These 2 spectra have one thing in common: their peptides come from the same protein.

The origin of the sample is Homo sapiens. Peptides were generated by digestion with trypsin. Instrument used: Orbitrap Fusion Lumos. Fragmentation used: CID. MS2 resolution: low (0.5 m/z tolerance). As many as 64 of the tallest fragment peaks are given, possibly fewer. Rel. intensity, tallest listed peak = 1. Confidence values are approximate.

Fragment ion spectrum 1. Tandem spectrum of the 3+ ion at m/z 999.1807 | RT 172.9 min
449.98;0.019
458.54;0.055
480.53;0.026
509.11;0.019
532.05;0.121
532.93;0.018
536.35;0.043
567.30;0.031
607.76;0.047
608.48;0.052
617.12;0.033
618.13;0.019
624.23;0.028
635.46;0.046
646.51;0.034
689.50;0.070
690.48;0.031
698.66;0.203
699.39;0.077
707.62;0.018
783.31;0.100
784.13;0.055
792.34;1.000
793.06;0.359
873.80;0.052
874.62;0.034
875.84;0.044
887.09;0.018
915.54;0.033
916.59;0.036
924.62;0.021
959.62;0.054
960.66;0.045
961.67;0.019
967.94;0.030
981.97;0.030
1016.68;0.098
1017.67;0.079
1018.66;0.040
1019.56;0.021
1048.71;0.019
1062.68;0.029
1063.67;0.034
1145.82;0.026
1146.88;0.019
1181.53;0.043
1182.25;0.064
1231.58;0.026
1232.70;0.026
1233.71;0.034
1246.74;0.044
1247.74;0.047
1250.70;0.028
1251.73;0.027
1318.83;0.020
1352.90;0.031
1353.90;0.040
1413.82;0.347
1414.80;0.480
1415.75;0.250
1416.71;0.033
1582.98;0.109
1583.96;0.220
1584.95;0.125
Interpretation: (+229.16)-FTPNPEFSTYPPAATEGPNIVC(+57.02)K(+229.16) (prob. 0.99)
Peaks accounted for:
449.98;0.019 none
458.54;0.055 none
480.53;0.026 y6++
509.11;0.019 none
532.05;0.121 b7++
532.93;0.018 none
536.35;0.043 y2+
567.30;0.031 none
607.76;0.047 none
608.48;0.052 none
617.12;0.033 none
618.13;0.019 none
624.23;0.028 none
635.46;0.046 y3+
646.51;0.034 none
689.50;0.070 b4+
690.48;0.031 b4+ M+1
698.66;0.203 b10-H2O++
699.39;0.077 none
707.62;0.018 none
783.31;0.100 y13-H2O++
784.13;0.055 none
792.34;1.000 y13++
793.06;0.359 none
873.80;0.052 y14++
874.62;0.034 none
875.84;0.044 none
887.09;0.018 none
915.54;0.033 b6+
916.59;0.036 none
924.62;0.021 none
959.62;0.054 y6+
960.66;0.045 none
961.67;0.019 none
967.94;0.030 none
981.97;0.030 none
1016.68;0.098 y7+
1017.67;0.079 y7+ M+1
1018.66;0.040 none
1019.56;0.021 none
1048.71;0.019 none
1062.68;0.029 b7+
1063.67;0.034 none
1145.82;0.026 none
1146.88;0.019 none
1181.53;0.043 none
1182.25;0.064 none
1231.58;0.026 none
1232.70;0.026 none
1233.71;0.034 b9-NH3+
1246.74;0.044 y9+
1247.74;0.047 none
1250.70;0.028 b9+
1251.73;0.027 b9+ M+1
1318.83;0.020 none
1352.90;0.031 none
1353.90;0.040 none
1413.82;0.347 b10+
1414.80;0.480 none
1415.75;0.250 none
1416.71;0.033 none
1582.98;0.109 y13+
1583.96;0.220 none
1584.95;0.125 none

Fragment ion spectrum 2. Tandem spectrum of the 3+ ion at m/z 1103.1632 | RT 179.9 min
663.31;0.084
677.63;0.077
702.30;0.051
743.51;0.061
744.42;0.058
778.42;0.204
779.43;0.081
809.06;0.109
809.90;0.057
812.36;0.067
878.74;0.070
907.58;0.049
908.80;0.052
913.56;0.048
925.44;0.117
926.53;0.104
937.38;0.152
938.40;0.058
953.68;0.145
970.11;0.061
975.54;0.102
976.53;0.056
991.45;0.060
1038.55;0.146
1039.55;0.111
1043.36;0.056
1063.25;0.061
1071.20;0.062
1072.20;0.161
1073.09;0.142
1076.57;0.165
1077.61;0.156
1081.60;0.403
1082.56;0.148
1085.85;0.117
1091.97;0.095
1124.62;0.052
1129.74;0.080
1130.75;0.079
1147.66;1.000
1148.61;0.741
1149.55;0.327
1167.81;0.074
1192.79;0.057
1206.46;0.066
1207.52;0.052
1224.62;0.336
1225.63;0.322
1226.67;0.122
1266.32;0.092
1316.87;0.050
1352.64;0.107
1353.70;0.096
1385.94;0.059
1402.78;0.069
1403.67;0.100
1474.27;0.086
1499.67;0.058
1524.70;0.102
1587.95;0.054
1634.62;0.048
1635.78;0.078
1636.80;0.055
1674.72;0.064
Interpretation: (+229.16)-SFFSNYTAPSATMSSFQGELM(+15.99)DGDQTSR (prob. 0.99)
Peaks accounted for:
663.31;0.084 y6+
677.63;0.077 none
702.30;0.051 none
743.51;0.061 none
744.42;0.058 none
778.42;0.204 y7+
779.43;0.081 y7+ M+1
809.06;0.109 none
809.90;0.057 none
812.36;0.067 b5+
878.74;0.070 none
907.58;0.049 none
908.80;0.052 none
913.56;0.048 none
925.44;0.117 y8+
926.53;0.104 none
937.38;0.152 none
938.40;0.058 none
953.68;0.145 y17++
970.11;0.061 none
975.54;0.102 b6+
976.53;0.056 b6+ M+1
991.45;0.060 none
1038.55;0.146 y9+
1039.55;0.111 y9+ M+1
1043.36;0.056 none
1063.25;0.061 none
1071.20;0.062 b18++
1072.20;0.161 y20-H2O++
1073.09;0.142 none
1076.57;0.165 b7+
1077.61;0.156 none
1081.60;0.403 none
1082.56;0.148 none
1085.85;0.117 none
1091.97;0.095 none
1124.62;0.052 none
1129.74;0.080 none
1130.75;0.079 none
1147.66;1.000 b8+
1148.61;0.741 b8+ M+1
1149.55;0.327 none
1167.81;0.074 none
1192.79;0.057 none
1206.46;0.066 none
1207.52;0.052 none
1224.62;0.336 y11+
1225.63;0.322 y11+ M+1
1226.67;0.122 none
1266.32;0.092 none
1316.87;0.050 none
1352.64;0.107 y12+
1353.70;0.096 y12+ M+1
1385.94;0.059 none
1402.78;0.069 b11+
1403.67;0.100 none
1474.27;0.086 none
1499.67;0.058 y13+
1524.70;0.102 none
1587.95;0.054 none
1634.62;0.048 none
1635.78;0.078 none
1636.80;0.055 none
1674.72;0.064 none

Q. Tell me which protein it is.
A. E3 ubiquitin-protein ligase RNF34 (RNF34, Q969K3).

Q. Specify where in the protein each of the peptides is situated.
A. FTPNPEFSTYPPAATEGPNIVCK (41-63), SFFSNYTAPSATMSSFQGELMDGDQTSR (178-205).

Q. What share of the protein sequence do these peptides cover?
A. A total of 51 of 372 residues (14%).